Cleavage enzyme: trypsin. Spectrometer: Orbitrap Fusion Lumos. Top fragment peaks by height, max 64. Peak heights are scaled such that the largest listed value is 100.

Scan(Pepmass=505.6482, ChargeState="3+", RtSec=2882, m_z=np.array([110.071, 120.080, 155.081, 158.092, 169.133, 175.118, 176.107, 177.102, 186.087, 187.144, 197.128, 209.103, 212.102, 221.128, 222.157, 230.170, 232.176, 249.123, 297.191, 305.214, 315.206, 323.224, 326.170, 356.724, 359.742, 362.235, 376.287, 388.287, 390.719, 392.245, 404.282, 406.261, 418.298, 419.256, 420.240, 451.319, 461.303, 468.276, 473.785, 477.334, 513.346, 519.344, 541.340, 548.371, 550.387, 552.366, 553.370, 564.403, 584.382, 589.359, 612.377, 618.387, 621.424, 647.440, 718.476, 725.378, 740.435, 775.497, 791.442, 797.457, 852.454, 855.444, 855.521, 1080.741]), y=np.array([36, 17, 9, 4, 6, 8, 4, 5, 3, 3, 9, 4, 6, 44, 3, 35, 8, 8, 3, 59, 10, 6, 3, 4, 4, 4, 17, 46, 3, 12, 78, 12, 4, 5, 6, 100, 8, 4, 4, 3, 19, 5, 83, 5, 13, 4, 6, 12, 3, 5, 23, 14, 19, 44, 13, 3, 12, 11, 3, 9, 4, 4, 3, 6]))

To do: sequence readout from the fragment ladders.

The precursor at m/z 505.6482 with charge 3+ has a neutral mass of 1513.923 Da.

y ladder from the C-terminus, baseline water + proton = 19.018:
y1 451.319: +432.301 = K(+304.21)
y2 564.403: +113.084 = L/I
y3 621.424: +57.021 = G
y4 718.476: +97.052 = P
y5 775.497: +57.021 = G
Whole peptide (MH+) minus the last y ion: 739.43 = a stretch of undetermined residues

b-ion series, N-terminus onward, starting at 1.007 (a proton):
b1 404.282: +403.275 = V with the terminal +304.21
b2 541.340: +137.058 = H
b3 612.377: +71.037 = A
b4 740.435: +128.058 = Q
b5 797.457: +57.022 = G

With a calculated mass of 1513.923 Da, (tmtpro)-VHAQGPGLK(tmtpro) is the matched peptide. The masses do not tell L from I, so that choice is not read from the ladders.

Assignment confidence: very high
Marked peaks:
451.32: y1
564.40: y2
621.42: y3
718.48: y4
359.74: y4(2+)
775.50: y5
404.28: b1
541.34: b2
612.38: b3
740.44: b4
797.46: b5
390.72: b5-NH3(2+)
376.29: a1
513.35: a2
584.38: a3
155.08: GP internal
158.09: QG-CO internal
186.09: QG internal
209.10: HA internal
212.10: GPG internal
110.07: immonium H
305.21: intact tag